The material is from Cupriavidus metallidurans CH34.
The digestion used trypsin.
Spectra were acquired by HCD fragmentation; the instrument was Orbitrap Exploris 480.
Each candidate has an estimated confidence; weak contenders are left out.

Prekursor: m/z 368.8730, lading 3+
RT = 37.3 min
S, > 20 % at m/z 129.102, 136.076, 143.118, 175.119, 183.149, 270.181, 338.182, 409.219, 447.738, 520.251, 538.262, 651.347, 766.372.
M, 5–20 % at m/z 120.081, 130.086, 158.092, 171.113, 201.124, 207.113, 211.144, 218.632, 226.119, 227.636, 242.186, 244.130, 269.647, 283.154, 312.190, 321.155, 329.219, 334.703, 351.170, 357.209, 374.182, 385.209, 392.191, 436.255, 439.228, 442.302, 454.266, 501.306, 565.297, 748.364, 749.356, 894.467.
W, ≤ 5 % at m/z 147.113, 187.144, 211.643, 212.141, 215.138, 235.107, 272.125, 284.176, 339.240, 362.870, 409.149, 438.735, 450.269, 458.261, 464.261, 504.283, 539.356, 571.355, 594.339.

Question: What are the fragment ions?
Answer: 175.119 y1 +R; 338.182 y2 +Y; 409.219 y3 +A; 538.262 y4 +E; 651.347 y5 +L; 766.372 y6 +D; 894.467 y7 +K; 447.738 y7^2; 504.283 y8^2 +I; 211.144 b2 +PI; 339.240 b3 +K; 454.266 b4 +D; 227.636 b4^2; 284.176 b5^2 +L; 158.092 y1-NH3; 321.155 y2-NH3; 392.191 y3-NH3; 520.251 y4-H2O; 748.364 y6-H2O; 438.735 y7-H2O^2; 439.228 y7-NH3^2; 436.255 b4-H2O; 218.632 b4-H2O^2; 183.149 a2; 362.870 precursor-H2O^3; 207.113 internal AY-CO; 235.107 internal AY; 242.186 internal IK; 244.130 internal KD; 136.076 immonium Y

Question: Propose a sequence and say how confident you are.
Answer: PIKDLEAYR [near certain]

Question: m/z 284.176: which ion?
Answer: m/z 284.176 = b5^2; the first 5 residues (PIKDL), charge 2+.

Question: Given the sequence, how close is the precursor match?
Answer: Error -0.3 ppm vs. calculated m/z 368.8731.